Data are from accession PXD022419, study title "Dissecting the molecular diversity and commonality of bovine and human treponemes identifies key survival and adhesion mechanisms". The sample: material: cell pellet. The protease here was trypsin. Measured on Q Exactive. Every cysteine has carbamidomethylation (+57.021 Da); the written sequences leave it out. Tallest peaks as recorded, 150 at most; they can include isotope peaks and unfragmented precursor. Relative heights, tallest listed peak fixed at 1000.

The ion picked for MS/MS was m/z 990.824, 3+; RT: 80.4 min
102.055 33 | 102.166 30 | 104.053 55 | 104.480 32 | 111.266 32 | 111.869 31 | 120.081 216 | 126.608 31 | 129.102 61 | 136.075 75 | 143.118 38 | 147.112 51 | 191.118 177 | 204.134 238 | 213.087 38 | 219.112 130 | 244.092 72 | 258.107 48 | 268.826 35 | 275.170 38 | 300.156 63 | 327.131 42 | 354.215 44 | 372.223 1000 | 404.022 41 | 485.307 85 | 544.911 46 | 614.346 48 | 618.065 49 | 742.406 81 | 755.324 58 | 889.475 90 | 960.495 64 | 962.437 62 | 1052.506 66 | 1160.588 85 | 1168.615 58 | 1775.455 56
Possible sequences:
#1 AFEANKDYLMNETLAVEAAFGAELPAGK - 90%
PTMs: none
Calculated mass: 2969.4481 Da
Intensity explained: 79%
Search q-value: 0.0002
Protein match: Isoleucine--tRNA ligase (ileS, A0AA87NP28)
Neutral mass: 2969.450 Da
Order not shown by the fragments: A1-F2, E3-L9, M10-V16, E17-A19, G21-A22
Marked peaks: 147.112 is y1; 204.134 is y2; 275.170 is y3; 372.223 is y4; 485.307 is y5; 614.346 is y6; 742.406 is y8; 889.475 is y9; 1160.588 is y12; 219.112 is b2; 1052.506 is b9; 129.102 is y1-H2O; 354.215 is y4-H2O; 191.118 is a2; 244.092 is int(NE); 258.107 is int(GAE); 300.156 is int(AVE); 102.055 is imm(E); 104.053 is imm(M); 120.081 is imm(F); 136.075 is imm(Y)